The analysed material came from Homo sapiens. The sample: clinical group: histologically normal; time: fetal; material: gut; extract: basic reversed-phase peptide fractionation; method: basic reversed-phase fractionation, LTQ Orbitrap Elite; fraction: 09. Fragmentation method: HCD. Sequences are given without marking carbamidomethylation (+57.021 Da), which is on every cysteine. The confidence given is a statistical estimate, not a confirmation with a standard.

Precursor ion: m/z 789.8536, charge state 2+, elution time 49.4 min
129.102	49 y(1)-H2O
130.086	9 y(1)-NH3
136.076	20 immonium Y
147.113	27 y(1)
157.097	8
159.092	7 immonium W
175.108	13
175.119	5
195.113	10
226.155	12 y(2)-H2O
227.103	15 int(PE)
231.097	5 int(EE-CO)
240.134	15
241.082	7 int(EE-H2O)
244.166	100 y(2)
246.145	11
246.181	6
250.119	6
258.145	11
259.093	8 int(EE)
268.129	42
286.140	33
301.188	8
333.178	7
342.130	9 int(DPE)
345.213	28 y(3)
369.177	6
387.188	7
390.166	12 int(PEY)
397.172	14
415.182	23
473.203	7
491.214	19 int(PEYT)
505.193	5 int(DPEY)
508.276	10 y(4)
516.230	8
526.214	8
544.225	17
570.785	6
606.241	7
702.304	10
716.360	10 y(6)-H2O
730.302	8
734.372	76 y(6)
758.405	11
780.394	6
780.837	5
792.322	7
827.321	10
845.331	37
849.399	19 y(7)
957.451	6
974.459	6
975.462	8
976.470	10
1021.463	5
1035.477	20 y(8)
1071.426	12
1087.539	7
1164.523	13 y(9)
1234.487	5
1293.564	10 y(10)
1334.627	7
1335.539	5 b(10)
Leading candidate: REEEWDPEYTPK
Confidence in the match: 99%
Molecular formula: C70H99N17O25
Theoretical neutral mass: 1577.6998 Da
Cleavages seen: 9 of 11
From protein: Thyroid hormone receptor-associated protein 3 (THRAP3, Q9Y2W1)
Protein positions: 865-876
Taxon: Homo sapiens